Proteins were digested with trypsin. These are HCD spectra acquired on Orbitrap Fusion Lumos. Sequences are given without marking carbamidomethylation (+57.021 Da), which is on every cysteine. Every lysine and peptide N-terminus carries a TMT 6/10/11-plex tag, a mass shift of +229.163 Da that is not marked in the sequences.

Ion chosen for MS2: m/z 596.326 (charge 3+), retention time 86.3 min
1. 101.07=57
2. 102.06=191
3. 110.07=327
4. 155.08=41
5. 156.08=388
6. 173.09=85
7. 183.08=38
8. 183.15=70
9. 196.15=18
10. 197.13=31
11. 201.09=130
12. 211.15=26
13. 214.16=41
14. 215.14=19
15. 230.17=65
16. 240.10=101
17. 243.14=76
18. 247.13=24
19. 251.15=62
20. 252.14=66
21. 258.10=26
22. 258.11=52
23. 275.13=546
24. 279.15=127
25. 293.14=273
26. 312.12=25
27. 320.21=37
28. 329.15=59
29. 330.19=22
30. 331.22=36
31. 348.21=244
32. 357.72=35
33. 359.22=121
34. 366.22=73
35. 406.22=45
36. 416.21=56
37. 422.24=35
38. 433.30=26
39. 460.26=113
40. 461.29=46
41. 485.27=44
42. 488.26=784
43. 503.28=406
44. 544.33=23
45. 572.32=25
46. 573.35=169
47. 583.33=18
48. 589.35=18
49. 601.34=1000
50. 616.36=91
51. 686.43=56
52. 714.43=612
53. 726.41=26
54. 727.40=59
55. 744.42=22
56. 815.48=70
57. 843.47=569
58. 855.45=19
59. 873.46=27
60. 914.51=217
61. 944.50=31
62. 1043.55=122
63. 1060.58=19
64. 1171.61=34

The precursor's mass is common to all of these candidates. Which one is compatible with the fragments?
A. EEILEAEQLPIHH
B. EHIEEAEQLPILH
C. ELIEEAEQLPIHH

Answer: A
Compare the matched b and y ions: 17 for A, 2 for B and 15 for C.

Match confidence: 99%
What each peak is:
imm(Q) 101.07
imm(E) 102.06
imm(H) 110.07
y1 156.08
int. EA-CO 173.09
int. EA-H2O 183.08
int. LP-CO 183.15
int. EA 201.09
int. LP 211.15
int. EI-CO 215.14
tag ion 230.17
int. EQ-H2O 240.10
int. EI 243.14
int. IH 251.15
y4²⁺ 252.14
int. EQ 258.11
y2-H2O 275.13
y2 293.14
int. AEQ 329.15
a1 331.22
int. PIH 348.21
b1 359.22
y3 406.22
a2 460.26
int. LPIH 461.29
y4-H2O 485.27
b2 488.26
y4 503.28
a3 573.35
b3-H2O 583.33
b3 601.34
y5 616.36
a4 686.43
b4 714.43
y6-NH3 727.40
y6 744.42
a5 815.48
b5 843.47
y7-H2O 855.45
y7 873.46
b6 914.51
y8 944.50
b7 1043.55
b8 1171.61